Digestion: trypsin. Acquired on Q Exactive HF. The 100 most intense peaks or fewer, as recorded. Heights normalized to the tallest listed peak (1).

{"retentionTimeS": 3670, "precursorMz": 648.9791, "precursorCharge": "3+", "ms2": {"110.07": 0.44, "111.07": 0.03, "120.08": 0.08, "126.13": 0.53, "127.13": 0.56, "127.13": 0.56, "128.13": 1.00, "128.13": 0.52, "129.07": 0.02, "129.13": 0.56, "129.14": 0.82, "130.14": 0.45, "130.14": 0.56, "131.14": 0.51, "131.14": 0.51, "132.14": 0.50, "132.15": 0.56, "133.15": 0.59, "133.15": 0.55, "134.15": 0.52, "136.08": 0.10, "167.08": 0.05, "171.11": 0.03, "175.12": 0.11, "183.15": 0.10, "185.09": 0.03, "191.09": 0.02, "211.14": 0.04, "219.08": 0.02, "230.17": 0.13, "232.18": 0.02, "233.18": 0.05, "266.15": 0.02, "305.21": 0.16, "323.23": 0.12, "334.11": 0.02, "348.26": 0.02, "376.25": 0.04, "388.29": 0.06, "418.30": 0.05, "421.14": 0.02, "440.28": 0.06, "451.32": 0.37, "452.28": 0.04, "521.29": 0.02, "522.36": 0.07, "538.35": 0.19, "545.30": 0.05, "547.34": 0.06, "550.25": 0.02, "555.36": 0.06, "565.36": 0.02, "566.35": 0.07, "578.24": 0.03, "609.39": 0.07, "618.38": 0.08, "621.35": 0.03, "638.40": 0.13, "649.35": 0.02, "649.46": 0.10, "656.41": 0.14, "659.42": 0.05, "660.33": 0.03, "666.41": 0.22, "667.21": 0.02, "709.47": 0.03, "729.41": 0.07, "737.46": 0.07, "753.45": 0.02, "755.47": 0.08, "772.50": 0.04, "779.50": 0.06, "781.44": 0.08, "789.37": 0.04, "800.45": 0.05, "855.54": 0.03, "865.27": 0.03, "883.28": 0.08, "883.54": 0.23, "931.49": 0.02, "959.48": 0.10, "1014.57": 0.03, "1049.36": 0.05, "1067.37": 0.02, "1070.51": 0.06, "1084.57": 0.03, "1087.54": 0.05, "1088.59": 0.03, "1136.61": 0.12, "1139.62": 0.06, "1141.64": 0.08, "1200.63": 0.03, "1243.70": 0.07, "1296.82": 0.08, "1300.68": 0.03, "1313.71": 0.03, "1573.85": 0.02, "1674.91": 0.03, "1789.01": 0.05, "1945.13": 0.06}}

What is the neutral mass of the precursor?
First m/z − 1.00728, then × 3: 1943.915 Da.

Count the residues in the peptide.
Residue count: 16.

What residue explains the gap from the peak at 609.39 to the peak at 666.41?
Taking the difference yields 57.02, in agreement with glycine (G), residue mass 57.02.

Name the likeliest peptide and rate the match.
MSDSMDTDPSVLGASK[+304.2071]
Reliability: 0.99

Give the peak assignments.
ion	m/z
tag reporter	128.13
tag reporter	129.14
tag reporter	133.15
tag reporter	129.13
tag reporter	132.15
tag reporter	130.14
tag reporter	127.13
tag reporter	127.13
tag reporter	133.15
tag reporter	126.13
tag reporter	128.13
tag reporter	134.15
tag reporter	131.14
tag reporter	131.14
tag reporter	132.14
tag reporter	130.14
y1+	451.32
y4+	666.41
y2+	538.35
intact tag	305.21
b8+	883.28
y3+	609.39
y5+	779.50
b10-H2O+	1049.36
b8-H2O+	865.27
b3+	334.11
b4+	421.14
a2+	191.09
b10+	1067.37
b2+	219.08
b6+	667.21

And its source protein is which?
Ras-related protein Rab-3B (Rab3b, Q63941), residues 187 to 202.

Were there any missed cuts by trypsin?
Count: 0.